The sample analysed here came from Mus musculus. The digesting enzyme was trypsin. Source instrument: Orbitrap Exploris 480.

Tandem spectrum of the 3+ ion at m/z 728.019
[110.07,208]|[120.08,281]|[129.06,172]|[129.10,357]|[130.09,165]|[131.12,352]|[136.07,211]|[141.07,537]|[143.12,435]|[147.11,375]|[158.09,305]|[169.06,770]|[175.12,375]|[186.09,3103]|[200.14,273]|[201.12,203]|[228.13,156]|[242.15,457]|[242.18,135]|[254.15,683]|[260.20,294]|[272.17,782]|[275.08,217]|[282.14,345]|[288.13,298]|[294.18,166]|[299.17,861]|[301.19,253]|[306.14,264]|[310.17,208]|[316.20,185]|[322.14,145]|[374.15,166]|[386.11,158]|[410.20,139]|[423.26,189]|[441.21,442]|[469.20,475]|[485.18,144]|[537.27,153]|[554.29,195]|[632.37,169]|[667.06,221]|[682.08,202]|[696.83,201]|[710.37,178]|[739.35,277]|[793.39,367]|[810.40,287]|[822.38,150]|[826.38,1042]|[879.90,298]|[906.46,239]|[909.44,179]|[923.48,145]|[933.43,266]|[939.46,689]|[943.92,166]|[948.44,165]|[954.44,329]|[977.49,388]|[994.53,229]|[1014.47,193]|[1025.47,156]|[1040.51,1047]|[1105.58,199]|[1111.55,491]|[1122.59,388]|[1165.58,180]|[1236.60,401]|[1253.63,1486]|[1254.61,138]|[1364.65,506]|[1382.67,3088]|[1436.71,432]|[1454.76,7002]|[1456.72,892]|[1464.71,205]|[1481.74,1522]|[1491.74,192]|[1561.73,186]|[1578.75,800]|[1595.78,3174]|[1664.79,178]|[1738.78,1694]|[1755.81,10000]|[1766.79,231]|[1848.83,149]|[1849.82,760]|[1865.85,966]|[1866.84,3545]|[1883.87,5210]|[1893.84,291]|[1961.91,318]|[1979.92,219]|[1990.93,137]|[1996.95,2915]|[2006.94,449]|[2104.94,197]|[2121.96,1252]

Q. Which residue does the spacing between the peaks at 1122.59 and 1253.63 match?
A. The residue mass of methionine (M) is 131.04, which matches the gap of 131.04.

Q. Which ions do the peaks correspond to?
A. 110.07 = immonium H; 158.09 = a2; 169.06 = b2-17; 175.12 = y1; 186.09 = b2; 200.14 = int. NL-28; 228.13 = int. NL; 242.15 = int. LQ; 272.17 = y2; 275.08 = int. C[+57.0215]N; 282.14 = b3-17; 299.17 = b3; 374.15 = int. C[+57.0215]NV; 410.20 = b4-17; 793.39 = y6-17; 906.46 = y7-17; 933.43 = y15-18^2; 994.53 = y8; 1122.59 = y9; 1236.60 = y10-17; 1253.63 = y10; 1364.65 = y11-18; 1382.67 = y11; 1464.71 = y12-17; 1481.74 = y12; 1578.75 = y13-17; 1595.78 = y13; 1738.78 = y14-17; 1755.81 = y14; 1865.85 = y15-18; 1866.84 = y15-17; 1883.87 = y15; 1893.84 = b16-17; 1979.92 = y16-17; 1996.95 = y16

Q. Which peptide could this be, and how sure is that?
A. ANLQC[+57.0215]NVEMQAINMHRPR (confidence 0.99)

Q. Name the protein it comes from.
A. Ear6 protein (Ear6, Q923L7), residues 43 to 60; it is shared, with other genes numbering 1.

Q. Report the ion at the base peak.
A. m/z 1755.81 corresponds to y14, i.e. the last 14 residues (CNVEMQAINMHRPR), charge 1+.